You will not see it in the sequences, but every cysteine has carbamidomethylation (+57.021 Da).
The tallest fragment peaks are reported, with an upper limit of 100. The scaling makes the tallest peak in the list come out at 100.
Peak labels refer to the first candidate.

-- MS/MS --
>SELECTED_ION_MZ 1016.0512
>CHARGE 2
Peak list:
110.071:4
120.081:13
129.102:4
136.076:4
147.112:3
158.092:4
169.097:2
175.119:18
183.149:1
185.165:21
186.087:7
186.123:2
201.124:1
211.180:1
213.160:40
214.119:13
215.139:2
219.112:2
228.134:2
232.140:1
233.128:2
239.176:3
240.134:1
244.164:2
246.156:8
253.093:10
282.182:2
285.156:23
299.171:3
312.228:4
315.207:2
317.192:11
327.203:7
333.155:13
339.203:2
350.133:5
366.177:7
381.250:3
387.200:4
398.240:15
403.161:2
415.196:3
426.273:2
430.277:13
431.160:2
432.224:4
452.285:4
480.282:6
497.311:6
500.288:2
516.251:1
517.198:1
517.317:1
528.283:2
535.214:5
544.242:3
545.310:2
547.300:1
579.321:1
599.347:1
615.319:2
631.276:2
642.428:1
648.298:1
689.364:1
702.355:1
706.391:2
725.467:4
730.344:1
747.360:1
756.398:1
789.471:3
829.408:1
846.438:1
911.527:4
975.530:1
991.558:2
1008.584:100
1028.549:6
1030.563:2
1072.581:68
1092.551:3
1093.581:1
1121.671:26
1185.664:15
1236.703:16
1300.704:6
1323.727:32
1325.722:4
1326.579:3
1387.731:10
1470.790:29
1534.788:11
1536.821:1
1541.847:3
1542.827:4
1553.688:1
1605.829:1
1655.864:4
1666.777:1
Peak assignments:
1008.58 y10-CH4SO
1072.58 y10
213.16 b2
1323.73 y13-CH4SO
1470.79 y14-CH4SO
1121.67 y11-CH4SO
285.16 VNA internal
185.17 a2
175.12 y1
1185.66 y11
398.24 LVNA internal
120.08 imm. F
333.16 NAF internal
430.28 y4
1534.79 y14
317.19 y3
1387.73 y13
246.16 y2
327.20 LVN internal
497.31 b5
1300.70 y12
480.28 b5-NH3
350.13 FSD internal
158.09 y1-NH3
432.22 VNAF internal
725.47 y7-CH4SO
312.23 b3
1655.86 y16-CH4SO
911.53 y9-CH4SO
789.47 y7
544.24 PGEM(+15.99)L internal
431.16 PGEM(+15.99) internal
528.28 y10-NH3++
426.27 b4
975.53 y9
1605.83 y15
642.43 y6
846.44 b8
829.41 b8-NH3
Peptide candidates:
  VLVNAFSDLPGEM(+15.99)LVLAAR - 99%
Molecular formula: C91H151N23O27S
Calculated mass: 2030.0870 Da
Measured neutral mass: 2030.088 Da
Order not shown by the fragments: V1-L2, G11-E12, L14-V15

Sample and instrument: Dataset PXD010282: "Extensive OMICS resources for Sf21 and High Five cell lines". The study's record names Spodoptera frugiperda and Trichoplusia ni. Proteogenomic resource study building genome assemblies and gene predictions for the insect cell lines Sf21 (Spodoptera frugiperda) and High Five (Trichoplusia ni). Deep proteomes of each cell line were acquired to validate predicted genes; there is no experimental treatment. The sample: strain: Sf21; material: cells; extract: tryptic peptides, high pH reversed-phase prefractionated; method: MaxQuant Andromeda peak list, HCD FTMS. Proteins were digested with trypsin. Fragment peaks have been charge-reduced to 1+ wherever their charge could be determined.